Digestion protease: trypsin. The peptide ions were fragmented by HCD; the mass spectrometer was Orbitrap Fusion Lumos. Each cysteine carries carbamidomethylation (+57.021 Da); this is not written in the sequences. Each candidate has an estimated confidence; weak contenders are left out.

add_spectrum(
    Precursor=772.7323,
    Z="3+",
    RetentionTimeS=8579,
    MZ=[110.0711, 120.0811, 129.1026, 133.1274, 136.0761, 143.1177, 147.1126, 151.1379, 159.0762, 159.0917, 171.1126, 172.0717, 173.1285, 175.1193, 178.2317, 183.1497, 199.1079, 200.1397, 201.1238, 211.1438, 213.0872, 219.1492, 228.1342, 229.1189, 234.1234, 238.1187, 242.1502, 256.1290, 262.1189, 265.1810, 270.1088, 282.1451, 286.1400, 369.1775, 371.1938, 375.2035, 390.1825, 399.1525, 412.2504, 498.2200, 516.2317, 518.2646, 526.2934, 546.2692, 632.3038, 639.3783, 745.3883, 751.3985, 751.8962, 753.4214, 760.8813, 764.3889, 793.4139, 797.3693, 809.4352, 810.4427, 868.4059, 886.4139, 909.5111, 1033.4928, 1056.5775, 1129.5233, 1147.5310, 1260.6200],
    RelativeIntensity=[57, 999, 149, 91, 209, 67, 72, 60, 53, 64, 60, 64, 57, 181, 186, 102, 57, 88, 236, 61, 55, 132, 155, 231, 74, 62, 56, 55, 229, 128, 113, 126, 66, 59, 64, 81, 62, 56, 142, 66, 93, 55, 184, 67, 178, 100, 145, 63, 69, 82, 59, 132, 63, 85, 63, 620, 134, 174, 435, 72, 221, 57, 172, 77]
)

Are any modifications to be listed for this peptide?
Yes (a SILAC label on K21).

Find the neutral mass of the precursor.
2315.175 Da [(m/z − 1.00728) × 3].

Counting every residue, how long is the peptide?
Number of residues: 21.

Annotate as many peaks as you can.
151.1379,y1 +K(+4)
265.1810,y2 +N
412.2504,y3 +F
526.2934,y4 +N
639.3783,y5 +L
753.4214,y6 +N
810.4427,y7 +G
909.5111,y8 +V
1056.5775,y9 +F
229.1189,b2 +VE
286.1400,b3 +G
516.2317,b5 +TE
886.4139,b9
1033.4928,b10 +F
1147.5310,b11 +N
1260.6200,b12 +L
133.1274,y1-H2O
793.4139,y7-NH3
369.1775,b4-H2O
498.2200,b5-H2O
797.3693,b8-H2O
868.4059,b9-H2O
1129.5233,b11-H2O
201.1238,a2
159.0762,internal-GT
171.1126,internal-PT-CO
172.0717,internal-GN
199.1079,internal-PT
200.1397,internal-NL-CO
228.1342,internal-NL
234.1234,internal-FN-CO
262.1189,internal-FN
371.1938,internal-PTTA
375.2035,internal-FNL
518.2646,internal-PTTAF
632.3038,internal-PTTAFN
120.0811,Imm-F

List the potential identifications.
VEGTEPTTAFNLFVGNLNFNK(+4)
Confidence: 0.99

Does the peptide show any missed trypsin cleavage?
The peptide contains none.

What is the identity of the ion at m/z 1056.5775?
m/z 1056.5775 represents y9, namely the last 9 residues (FVGNLNFNK), charge 1+.

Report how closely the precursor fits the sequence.
Error +0.6 ppm vs. calculated m/z 772.7318.

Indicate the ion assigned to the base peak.
The m/z 120.0811 peak is Imm-F, meaning the immonium ion of phenylalanine.